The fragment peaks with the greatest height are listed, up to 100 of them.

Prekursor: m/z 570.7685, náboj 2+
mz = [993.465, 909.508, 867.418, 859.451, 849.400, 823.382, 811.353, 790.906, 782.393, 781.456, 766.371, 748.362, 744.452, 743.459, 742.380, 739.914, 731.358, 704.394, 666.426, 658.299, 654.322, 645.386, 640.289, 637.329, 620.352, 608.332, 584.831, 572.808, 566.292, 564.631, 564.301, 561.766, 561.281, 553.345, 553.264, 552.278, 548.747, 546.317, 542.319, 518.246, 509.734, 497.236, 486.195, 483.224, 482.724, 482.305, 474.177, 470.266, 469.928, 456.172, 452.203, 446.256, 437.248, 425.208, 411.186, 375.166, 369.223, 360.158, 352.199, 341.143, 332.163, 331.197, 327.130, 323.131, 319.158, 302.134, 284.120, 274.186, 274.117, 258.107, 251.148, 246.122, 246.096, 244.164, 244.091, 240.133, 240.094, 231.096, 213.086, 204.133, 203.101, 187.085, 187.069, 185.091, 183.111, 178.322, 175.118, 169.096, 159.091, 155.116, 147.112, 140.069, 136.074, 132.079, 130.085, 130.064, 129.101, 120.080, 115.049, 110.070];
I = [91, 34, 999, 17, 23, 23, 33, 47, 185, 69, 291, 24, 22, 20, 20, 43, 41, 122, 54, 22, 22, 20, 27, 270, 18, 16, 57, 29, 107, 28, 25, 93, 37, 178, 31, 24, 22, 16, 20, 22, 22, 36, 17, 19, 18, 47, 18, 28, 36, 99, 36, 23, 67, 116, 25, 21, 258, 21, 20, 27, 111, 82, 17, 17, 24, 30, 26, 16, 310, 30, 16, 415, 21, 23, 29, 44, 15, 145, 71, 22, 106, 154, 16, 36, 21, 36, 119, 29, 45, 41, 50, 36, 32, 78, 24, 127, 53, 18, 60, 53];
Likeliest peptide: SWTEAEYVR, high
Modifications: none
Formula: C51H73N13O17
Monoisotopic mass: 1139.5247 Da
Precursor mass error: -2.0 ppm
Matched intensity: 49%
Protein match: Conserved oligomeric Golgi complex subunit 5 (FGENESH: predicted gene_11.326, A0A0K3CJW8)
Observed mass: 1139.522 Da
Peptide ends: one end was not made by the enzyme
Order taken from the database: S1-W2
What each peak is:
175.118 y1 +R
274.186 y2 +V
437.248 y3 +Y
566.292 y4 +E
637.329 y5 +A
766.371 y6 +E
867.418 y7 +T
274.117 b2 +SW
375.166 b3 +T
748.362 y6-H2O
849.400 y7-H2O
425.208 y7-H2O(2+)
518.246 y8-H2O(2+)
486.195 b4-H2O
246.122 a2
561.766 prec-H2O(2+)
203.101 internal TE-CO
213.086 internal TE-H2O
231.096 internal TE
302.134 internal TEA
136.074 imm Y
159.091 imm W

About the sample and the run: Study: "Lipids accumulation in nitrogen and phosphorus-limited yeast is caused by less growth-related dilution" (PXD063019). Organisms in this study: Yarrowia lipolytica and Rhodotorula toruloides. The sample: strain: IFO0880; material: cells; method: label-free data-dependent acquisition, Orbitrap Fusion Lumos. Cleavage enzyme: trypsin. These are HCD spectra.